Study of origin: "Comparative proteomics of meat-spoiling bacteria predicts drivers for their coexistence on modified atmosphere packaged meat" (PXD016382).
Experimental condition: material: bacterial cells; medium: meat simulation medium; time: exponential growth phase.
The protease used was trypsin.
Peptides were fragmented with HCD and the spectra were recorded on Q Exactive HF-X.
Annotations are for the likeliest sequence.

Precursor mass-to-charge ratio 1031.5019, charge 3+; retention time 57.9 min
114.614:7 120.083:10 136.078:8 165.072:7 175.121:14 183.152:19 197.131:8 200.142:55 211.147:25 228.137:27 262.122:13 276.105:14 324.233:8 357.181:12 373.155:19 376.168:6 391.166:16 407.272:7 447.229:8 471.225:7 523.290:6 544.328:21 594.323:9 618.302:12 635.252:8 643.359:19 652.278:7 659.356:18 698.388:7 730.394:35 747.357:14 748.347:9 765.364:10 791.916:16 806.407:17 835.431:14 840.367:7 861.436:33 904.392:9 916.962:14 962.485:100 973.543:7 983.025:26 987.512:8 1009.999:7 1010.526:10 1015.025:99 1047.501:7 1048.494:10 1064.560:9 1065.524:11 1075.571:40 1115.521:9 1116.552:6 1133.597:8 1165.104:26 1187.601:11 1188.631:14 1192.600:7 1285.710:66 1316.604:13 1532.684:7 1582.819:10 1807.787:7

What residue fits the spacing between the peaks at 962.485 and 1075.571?
For a gap of 113.086, the match is leucine or isoleucine (L/I), with residue mass 113.084.

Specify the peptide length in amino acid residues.
26 residues long.

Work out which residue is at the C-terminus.
R, arginine.

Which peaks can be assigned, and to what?
175.121 (y1); 544.328 (y4); 659.356 (y5); 730.394 (y6); 861.436 (y7); 962.485 (y8); 1075.571 (y9); 1285.710 (y11); 643.359 (y11^2); 228.137 (b2); 357.181 (b3); 471.225 (b4); 618.302 (b5); 1316.604 (b11); 1532.684 (b13); 840.367 (b14^2); 1807.787 (b15); 904.392 (b15^2); 698.388 (y12-H2O^2); 200.142 (a2); 183.152 (int PL-CO); 211.147 (int PL); 262.122 (int NF); 276.105 (int M(+15.99)Q); 324.233 (int PLI); 373.155 (int ENF-H2O); 391.166 (int ENF); 120.083 (Imm-F)

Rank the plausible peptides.
NIENFVADHEFSEM(+15.99)QPLITMADQQLR
ID confidence: 99%
Also possible: none close